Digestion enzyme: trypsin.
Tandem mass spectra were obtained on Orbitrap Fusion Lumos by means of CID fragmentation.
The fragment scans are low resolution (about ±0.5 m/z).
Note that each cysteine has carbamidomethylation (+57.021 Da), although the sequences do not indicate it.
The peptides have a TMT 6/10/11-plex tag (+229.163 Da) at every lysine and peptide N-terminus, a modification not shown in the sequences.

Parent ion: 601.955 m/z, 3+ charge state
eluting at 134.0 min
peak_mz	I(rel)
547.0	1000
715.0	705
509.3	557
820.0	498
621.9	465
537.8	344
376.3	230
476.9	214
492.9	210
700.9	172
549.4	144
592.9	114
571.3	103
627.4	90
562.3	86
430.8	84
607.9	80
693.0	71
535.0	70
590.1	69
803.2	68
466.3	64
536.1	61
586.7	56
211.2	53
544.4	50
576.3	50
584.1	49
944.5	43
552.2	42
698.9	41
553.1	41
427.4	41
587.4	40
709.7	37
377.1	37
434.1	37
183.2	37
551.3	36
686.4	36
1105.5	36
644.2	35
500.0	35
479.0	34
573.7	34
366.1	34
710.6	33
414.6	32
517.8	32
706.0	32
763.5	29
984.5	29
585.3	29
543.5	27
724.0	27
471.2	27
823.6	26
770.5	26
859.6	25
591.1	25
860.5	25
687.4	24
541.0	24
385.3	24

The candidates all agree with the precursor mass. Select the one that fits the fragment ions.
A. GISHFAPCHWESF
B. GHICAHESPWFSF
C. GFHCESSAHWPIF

It's C: GFHCESSAHWPIF.

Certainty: 0.99
Labelled peaks: y3+ 376.3, y3+ iso1 377.1, b5++ 430.8, b10+++ 476.9, b7++ 517.8, y9++ 537.8, b12+++ 547.0, y4+ 562.3, b3+ 571.3, b9++ 621.9, b10++ 715.0, b11++ 763.5, y6+ 770.5, b12++ 820.0, y8+ 944.5, b8+ 1105.5